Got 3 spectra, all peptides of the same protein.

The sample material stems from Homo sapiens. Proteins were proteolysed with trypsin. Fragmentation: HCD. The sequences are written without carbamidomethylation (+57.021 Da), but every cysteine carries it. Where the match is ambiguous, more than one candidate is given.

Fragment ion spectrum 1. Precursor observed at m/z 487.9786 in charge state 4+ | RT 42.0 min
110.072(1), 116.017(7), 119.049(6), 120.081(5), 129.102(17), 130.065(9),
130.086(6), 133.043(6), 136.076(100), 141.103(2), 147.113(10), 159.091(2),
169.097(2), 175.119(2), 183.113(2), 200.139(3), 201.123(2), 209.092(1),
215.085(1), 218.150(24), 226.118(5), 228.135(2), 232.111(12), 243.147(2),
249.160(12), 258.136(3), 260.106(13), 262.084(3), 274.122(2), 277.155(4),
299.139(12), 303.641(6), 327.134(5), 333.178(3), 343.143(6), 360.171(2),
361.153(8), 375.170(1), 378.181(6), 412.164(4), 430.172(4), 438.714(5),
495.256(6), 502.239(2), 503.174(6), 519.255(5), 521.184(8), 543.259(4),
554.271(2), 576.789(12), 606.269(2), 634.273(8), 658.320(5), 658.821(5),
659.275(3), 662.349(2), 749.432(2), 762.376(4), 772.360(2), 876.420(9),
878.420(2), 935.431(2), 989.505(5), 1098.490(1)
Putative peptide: CVTCIYYLNKDWDAK - secure
Fragment annotation: y1-18 = 129.102 | y1-17 = 130.086 | a1 = 133.043 | Y immonium = 136.076 | y1 = 147.113 | W immonium = 159.091 | y2-18 = 200.139 | y2-17 = 201.123 | y2 = 218.150 | internal LN = 228.135 | a2 = 232.111 | internal NK = 243.147 | internal IY-28 = 249.160 | b2 = 260.106 | internal TC = 262.084 | internal CI = 274.122 | internal IY = 277.155 | internal YY-28 = 299.139 | internal YY = 327.134 | y3 = 333.178 | b3-18 = 343.143 | b3 = 361.153 | internal TCI = 375.170 | y7^2+ = 438.714 | y8^2+ = 495.256 | b4-18 = 503.174 | y4 = 519.255 | b4 = 521.184 | y9^2+ = 576.789 | a5 = 606.269 | b5 = 634.273 | y6 = 762.376 | y7 = 876.420 | y8 = 989.505

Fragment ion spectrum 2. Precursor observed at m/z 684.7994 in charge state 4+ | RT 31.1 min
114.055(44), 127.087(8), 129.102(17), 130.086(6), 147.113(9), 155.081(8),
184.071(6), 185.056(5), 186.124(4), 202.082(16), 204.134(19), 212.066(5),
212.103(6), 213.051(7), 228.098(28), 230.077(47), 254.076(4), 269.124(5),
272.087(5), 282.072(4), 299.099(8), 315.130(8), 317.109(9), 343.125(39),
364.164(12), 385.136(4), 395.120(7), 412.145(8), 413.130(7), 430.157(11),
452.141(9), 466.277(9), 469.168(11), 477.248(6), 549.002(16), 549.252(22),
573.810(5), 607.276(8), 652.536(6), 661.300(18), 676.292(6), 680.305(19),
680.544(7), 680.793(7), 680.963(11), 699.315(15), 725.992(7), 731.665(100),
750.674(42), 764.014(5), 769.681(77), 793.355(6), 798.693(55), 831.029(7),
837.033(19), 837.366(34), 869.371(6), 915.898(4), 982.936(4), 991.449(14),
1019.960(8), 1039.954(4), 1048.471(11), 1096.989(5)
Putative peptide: [Acetyl]-ANDSGGPGGPSPSERDRQYCELCGK - secure
Fragment annotation: b1 = 114.055 | internal GP-28 = 127.087 | y1-18 = 129.102 | y1-17 = 130.086 | y1 = 147.113 | internal GP = 155.081 | internal SGG-18 = 184.071 | y2-18 = 186.124 | internal SGG = 202.082 | y2 = 204.134 | internal GGP = 212.103 | b2 = 228.098 | internal ND = 230.077 | internal GGPG = 269.124 | internal NDS-18 = 299.099 | a3 = 315.130 | internal NDS = 317.109 | b3 = 343.125 | y3 = 364.164 | b4-18 = 412.145 | b4-17 = 413.130 | b4 = 430.157 | b5-18 = 469.168 | y4 = 477.248 | y9^2+ = 607.276 | y16^3+ = 661.300 | y17^3+ = 680.305 | p-17^4+ = 680.544 | p-17^4+ isotope = 680.793 | y18^3+ = 699.315 | y19^3+ = 731.665 | y20^3+ = 750.674 | y21^3+ = 769.681 | y22^3+ = 798.693 | y23^3+ = 837.033 | y23^3+ isotope = 837.366 | y16-17^2+ = 982.936 | y16^2+ = 991.449 | y17^2+ = 1019.960 | y18-17^2+ = 1039.954 | y18^2+ = 1048.471 | y19^2+ = 1096.989

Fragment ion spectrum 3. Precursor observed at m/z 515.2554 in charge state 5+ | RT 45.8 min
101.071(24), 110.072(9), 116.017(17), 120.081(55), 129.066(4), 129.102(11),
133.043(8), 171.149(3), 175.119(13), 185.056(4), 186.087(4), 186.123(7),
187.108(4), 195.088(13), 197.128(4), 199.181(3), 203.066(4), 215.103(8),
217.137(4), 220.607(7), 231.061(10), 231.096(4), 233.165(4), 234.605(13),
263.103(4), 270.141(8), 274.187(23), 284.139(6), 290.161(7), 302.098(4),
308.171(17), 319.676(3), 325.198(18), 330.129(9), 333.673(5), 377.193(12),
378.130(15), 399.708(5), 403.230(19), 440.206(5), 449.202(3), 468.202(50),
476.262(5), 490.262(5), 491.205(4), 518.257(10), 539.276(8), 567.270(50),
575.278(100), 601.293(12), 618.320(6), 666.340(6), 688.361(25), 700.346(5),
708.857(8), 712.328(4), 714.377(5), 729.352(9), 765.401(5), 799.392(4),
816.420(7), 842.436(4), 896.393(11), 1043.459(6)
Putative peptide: HGICVVDDFLGKETGQQIGDEVR - secure
Fragment annotation: Q immonium = 101.071 | H immonium = 110.072 | F immonium = 120.081 | C(cam) immonium = 133.043 | y1 = 175.119 | internal GQ = 186.087 | internal GK = 186.123 | internal VD-28 = 187.108 | b2 = 195.088 | internal DD-28 = 203.066 | internal VD = 215.103 | internal DD = 231.061 | internal ET = 231.096 | b4^2+ = 234.605 | internal DF = 263.103 | y2 = 274.187 | b5^2+ = 284.139 | b3-18 = 290.161 | internal GDE = 302.098 | b3 = 308.171 | internal VDD = 330.129 | b6^2+ = 333.673 | internal DDF = 378.130 | y7-18^2+ = 399.708 | y3 = 403.230 | a4 = 440.206 | b4 = 468.202 | y4 = 518.257 | a5 = 539.276 | b5 = 567.270 | y5 = 575.278 | b6 = 666.340 | y6 = 688.361 | y13-17^2+ = 700.346 | y13^2+ = 708.857 | y14^2+ = 765.401 | y7-17 = 799.392 | y7 = 816.420 | b8 = 896.393 | b9 = 1043.459

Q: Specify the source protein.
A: Egl nine homolog 1 (EGLN1, Q9GZT9).

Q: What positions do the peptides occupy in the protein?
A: ANDSGGPGGPSPSERDRQYCELCGK (2-26), HGICVVDDFLGKETGQQIGDEVR (205-227), CVTCIYYLNKDWDAK (323-337).

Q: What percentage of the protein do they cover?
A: 63 of the 426 residues, or 15%.